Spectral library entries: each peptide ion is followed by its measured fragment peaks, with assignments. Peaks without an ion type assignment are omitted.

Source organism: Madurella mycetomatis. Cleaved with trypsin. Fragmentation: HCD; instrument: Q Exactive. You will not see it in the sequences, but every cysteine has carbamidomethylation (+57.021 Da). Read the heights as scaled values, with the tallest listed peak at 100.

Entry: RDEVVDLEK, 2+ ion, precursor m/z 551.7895
147.113 20 <y1>
245.076 4 <int. DE>
255.109 4 <b2-NH3>
258.145 14 <y2-H2O>
272.135 6 <b2>
276.155 5 <y2>
373.182 4 <a3>
384.152 4 <b3-NH3>
389.237 5 <y3>
401.178 9 <b3>
483.220 5 <b4-NH3>
500.248 15 <b4>
571.317 7 <a5>
599.318 9 <b5>
697.314 14 <b6-NH3>
714.341 100 <b6>
827.425 14 <b7>
928.476 14 <a8>
956.467 8 <b8>
Chance of being right: 0.99